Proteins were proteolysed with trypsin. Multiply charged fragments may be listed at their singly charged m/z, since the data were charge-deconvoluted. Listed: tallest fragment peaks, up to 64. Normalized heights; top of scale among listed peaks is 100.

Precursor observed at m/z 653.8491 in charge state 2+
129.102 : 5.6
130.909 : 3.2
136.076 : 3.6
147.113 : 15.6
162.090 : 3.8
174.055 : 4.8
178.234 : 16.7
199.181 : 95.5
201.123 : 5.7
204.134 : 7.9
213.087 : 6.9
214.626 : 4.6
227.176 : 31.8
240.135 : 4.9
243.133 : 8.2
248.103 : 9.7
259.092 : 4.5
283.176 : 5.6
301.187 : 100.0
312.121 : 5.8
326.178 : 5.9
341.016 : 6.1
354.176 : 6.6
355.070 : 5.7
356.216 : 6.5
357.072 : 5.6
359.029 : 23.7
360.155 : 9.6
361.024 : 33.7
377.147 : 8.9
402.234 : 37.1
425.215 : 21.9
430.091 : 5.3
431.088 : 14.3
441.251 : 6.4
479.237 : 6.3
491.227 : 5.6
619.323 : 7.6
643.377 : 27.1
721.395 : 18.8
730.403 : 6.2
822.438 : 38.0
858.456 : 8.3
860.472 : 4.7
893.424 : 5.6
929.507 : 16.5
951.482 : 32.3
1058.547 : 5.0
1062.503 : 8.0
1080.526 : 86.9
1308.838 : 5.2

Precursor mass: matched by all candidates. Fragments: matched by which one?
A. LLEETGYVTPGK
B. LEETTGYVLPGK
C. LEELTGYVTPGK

Choice A, LLEETGYVTPGK. Matched b and y fragment ions: 10 for A, 5 for B and 7 for C.

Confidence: firm
What each peak is:
- 129.102: y1-H2O
- 136.076: Imm-Y
- 147.113: y1
- 199.181: a2
- 201.123: int(VT)
- 204.134: y2
- 227.176: b2
- 243.133: int(LE)
- 259.092: int(EE)
- 283.176: y3-H2O
- 301.187: y3
- 356.216: b3
- 402.234: y4
- 721.395: y7
- 822.438: y8
- 951.482: y9
- 1062.503: y10-H2O
- 1080.526: y10